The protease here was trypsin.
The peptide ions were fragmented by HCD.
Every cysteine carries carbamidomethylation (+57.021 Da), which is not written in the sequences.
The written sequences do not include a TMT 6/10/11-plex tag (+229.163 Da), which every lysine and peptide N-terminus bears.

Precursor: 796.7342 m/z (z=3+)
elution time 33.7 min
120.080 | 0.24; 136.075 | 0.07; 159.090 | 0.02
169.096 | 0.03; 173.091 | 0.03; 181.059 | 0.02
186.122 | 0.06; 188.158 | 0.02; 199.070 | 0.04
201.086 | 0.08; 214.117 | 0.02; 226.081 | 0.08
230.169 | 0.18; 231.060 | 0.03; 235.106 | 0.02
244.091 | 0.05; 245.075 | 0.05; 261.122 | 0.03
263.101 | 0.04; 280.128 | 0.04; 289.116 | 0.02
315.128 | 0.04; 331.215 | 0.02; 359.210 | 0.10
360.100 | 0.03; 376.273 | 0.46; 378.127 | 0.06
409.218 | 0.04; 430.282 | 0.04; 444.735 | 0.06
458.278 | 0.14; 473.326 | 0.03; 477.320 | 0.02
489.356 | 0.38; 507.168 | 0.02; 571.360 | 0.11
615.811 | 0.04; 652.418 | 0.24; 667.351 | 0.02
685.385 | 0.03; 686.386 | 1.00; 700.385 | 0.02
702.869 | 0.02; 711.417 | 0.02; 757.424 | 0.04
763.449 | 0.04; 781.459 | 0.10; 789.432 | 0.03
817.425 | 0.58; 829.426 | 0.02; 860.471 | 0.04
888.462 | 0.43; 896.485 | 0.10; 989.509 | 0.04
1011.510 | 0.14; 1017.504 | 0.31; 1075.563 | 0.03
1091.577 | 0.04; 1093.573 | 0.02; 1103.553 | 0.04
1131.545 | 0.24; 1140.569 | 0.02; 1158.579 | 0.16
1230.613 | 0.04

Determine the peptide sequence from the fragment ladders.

Converting the precursor at m/z 796.7342 (3+) to neutral mass gives 2387.181 Da.

The y ions, taken from the C-terminus, build up from water plus a proton (19.018):
y1 376.273: +357.255 = K(+229.16)
y2 489.356: +113.083 = L/I
y3 652.418: +163.062 = Y
y4 781.459: +129.041 = E
y5 896.485: +115.026 = D
y6 1011.510: +115.025 = D
y7 1158.579: +147.069 = F
Step from the final y ion to the whole peptide (MH+): 1229.61 = a gap, not read here

Series: b; read from: N-terminus; start: a proton (1.007):
b1 359.210: +358.203 = E with the terminal +229.16
b2 458.278: +99.068 = V
b3 571.360: +113.082 = L/I
b4 686.386: +115.026 = D
b5 817.425: +131.039 = M
b6 888.462: +71.037 = A
b7 1017.504: +129.042 = E
b8 1131.545: +114.041 = N
b9 1230.613: +99.068 = V

Match: EVLDMAENVFDDEYLK, calculated mass 2387.197 Da. The mass differences alone cannot distinguish L from I.

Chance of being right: 99%
What each peak is: imm(F) 120.08 | imm(Y) 136.08 | internal-AE-CO 173.09 | internal-NV-CO 186.12 | internal-AE 201.09 | internal-NV 214.12 | internal-EN-H2O 226.08 | tag ion 230.17 | internal-DD 231.06 | internal-FD-CO 235.11 | internal-EN 244.09 | internal-DE 245.08 | internal-FD 263.10 | internal-AEN 315.13 | a1 331.22 | b1 359.21 | internal-DDE 360.10 | y1 376.27 | internal-FDD 378.13 | a2 430.28 | b2 458.28 | y2 489.36 | internal-FDDE 507.17 | b3 571.36 | y3 652.42 | b4 686.39 | y4-H2O 763.45 | y4 781.46 | a5 789.43 | b5 817.43 | a6 860.47 | b6 888.46 | y5 896.49 | a7 989.51 | y6 1011.51 | b7 1017.50 | a8 1103.55 | b8 1131.55 | y7-H2O 1140.57 | y7 1158.58 | b9 1230.61